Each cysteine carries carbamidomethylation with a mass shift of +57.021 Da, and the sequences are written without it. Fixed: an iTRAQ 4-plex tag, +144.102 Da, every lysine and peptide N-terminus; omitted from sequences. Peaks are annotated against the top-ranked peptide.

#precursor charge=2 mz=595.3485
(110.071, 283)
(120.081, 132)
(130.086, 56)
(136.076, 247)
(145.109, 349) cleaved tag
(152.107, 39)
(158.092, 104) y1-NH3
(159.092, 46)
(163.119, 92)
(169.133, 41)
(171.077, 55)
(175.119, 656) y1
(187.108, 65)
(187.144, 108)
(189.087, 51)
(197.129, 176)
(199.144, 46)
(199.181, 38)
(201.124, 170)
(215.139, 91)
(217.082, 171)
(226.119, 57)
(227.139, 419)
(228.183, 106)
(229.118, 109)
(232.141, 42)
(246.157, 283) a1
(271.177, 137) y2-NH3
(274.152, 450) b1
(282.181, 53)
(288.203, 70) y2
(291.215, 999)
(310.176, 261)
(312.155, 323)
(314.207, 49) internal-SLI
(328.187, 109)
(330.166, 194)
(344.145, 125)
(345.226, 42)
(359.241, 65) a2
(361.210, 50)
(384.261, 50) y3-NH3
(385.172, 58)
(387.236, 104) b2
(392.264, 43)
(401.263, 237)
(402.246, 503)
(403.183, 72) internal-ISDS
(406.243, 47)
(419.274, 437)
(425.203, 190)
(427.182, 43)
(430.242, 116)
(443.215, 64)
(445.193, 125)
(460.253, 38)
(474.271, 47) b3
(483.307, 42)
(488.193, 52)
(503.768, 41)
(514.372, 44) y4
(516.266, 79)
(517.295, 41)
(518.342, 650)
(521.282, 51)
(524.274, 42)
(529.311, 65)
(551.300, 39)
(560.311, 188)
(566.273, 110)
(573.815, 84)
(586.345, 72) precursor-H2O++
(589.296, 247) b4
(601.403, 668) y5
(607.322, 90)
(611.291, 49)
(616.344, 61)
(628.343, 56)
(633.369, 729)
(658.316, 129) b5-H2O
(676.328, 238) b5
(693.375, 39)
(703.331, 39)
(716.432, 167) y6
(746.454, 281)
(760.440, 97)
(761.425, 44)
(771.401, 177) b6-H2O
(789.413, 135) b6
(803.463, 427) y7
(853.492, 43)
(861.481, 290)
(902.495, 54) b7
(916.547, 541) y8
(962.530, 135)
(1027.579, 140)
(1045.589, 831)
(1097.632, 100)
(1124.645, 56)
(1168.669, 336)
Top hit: EISDSLILR
Assignment confidence: confident
Molecular formula: C49[13C]3H92N13[15N]O17 | Explained intensity: 32% | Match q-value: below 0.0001 | Species: Mus musculus | Residues whose order the peaks leave open: none

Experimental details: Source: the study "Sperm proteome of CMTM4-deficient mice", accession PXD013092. Taxonomy: Mus musculus. Sample conditions: material: sperm; itraq mix: Cmtm4 knockout and wild type. Digest: trypsin. Mass spectrometer used: Q Exactive.